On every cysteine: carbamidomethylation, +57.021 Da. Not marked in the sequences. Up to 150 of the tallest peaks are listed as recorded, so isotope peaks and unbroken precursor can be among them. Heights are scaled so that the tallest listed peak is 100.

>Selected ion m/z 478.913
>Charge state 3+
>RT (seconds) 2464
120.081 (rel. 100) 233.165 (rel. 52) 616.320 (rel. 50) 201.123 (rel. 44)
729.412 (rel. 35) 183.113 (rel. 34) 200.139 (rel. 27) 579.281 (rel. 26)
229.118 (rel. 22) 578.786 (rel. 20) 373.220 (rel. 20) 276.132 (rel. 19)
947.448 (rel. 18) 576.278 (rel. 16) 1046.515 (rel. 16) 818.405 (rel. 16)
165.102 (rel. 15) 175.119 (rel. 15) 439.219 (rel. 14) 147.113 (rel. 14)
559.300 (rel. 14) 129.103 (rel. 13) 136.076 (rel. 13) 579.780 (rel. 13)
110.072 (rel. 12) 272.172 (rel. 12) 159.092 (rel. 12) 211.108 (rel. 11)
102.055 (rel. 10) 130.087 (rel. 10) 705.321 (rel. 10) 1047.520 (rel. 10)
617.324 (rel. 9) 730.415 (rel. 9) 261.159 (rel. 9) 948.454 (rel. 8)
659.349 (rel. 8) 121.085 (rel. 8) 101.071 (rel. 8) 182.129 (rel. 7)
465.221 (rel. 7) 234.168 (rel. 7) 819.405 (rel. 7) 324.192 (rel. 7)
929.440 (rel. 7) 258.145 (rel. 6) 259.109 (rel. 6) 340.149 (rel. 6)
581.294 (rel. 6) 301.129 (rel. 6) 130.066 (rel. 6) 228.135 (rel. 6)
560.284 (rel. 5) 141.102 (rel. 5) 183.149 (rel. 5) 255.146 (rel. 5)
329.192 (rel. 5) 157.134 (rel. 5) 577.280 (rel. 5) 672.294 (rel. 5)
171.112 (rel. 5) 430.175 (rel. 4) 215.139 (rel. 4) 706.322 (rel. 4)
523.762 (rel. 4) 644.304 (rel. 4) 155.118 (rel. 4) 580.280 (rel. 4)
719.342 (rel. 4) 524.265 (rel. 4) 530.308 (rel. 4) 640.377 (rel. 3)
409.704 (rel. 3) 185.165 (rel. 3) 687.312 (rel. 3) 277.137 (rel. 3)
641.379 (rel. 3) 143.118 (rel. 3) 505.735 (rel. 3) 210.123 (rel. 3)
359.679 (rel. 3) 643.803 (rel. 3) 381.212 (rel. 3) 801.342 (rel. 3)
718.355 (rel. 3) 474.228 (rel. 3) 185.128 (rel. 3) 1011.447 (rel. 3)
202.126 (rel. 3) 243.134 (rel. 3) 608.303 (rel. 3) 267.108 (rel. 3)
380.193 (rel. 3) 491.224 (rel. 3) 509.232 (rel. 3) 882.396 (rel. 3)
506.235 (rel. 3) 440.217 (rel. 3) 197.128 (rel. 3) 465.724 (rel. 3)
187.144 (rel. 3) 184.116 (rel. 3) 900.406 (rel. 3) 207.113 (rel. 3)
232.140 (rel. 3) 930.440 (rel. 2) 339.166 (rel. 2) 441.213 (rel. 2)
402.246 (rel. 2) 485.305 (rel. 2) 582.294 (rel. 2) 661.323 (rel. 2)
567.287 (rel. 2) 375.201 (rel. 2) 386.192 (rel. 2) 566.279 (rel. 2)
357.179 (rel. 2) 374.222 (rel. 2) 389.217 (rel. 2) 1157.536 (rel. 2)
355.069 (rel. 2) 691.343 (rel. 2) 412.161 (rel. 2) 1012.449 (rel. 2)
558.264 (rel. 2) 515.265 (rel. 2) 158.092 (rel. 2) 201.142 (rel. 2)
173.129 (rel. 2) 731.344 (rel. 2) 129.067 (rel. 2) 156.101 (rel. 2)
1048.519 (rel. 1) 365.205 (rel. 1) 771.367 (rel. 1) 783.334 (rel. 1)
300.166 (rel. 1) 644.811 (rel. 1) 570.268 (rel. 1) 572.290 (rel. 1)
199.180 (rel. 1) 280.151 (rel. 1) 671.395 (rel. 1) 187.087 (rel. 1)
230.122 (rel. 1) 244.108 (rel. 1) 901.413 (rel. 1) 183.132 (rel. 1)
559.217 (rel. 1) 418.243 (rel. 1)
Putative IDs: {"LFQVELEHYEK": "99%"}
Formula: C67H99N15O20
Theoretical neutral mass: 1433.7191 Da
Intensity explained: 59%
Bonds covered: 9 of 10
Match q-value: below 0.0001
Taxon: Frankia alni
Neutral mass: 1433.717 Da
Stretches of unproven order: Y9-E10
Assigned peaks: y1 +K 147.113 | y3 +YE 439.219 | y4 +H 576.278 | y5 +E 705.321 | y6 +L 818.405 | y6++ 409.704 | y7 +E 947.448 | y7++ 474.228 | y8 +V 1046.515 | y8++ 523.762 | y10++ +FQ 661.323 | b2 +LF 261.159 | b3 +Q 389.217 | y1-H2O 129.103 | y1-NH3 130.087 | y2-H2O 258.145 | y3-H2O++ 211.108 | y4-H2O 558.264 | y5-H2O 687.312 | y7-H2O 929.440 | y7-H2O++ 465.221 | y9-H2O++ 578.786 | y9-NH3++ 579.281 | a2 233.165 | internal QV-CO 200.139 | internal VE-CO 201.123 | internal EL-CO 215.139 | internal QV 228.135 | internal VE 229.118 | internal EL 243.134 | internal EH 267.108 | internal FQ 276.132 | internal HY 301.129 | internal QVE-H2O 339.166 | internal QVE 357.179 | internal FQV 375.201 | internal LEH 380.193 | internal EHY-H2O 412.161 | internal EHY 430.175 | internal ELEH 509.232 | internal EHYE 559.217 | immonium Q 101.071 | immonium E 102.055 | immonium H 110.072 | immonium F 120.081 | immonium Y 136.076 | immonium F iso1 121.085 | internal QV-CO iso1 201.142 | internal VE-CO iso1 202.126 | internal VE iso1 230.122 | a2 iso1 234.168 | internal FQ iso1 277.137 | y7-H2O++ iso1 465.724 | y8++ iso1 524.265 | y4 iso1 577.280 | y9-NH3++ iso1 579.780 | y9-NH3++ iso2 580.280 | y5 iso1 706.322 | y6 iso1 819.405 | y7-H2O iso1 930.440 | y7 iso1 948.454 | y8 iso1 1047.520 | y8 iso2 1048.519

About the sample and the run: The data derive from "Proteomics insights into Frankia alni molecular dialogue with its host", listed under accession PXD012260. Organism(s): Frankia alni ACN14a. Conditions of this sample: strain: ACN14a. Proteins were cut into peptides with trypsin. Note that the instrument was Q Exactive.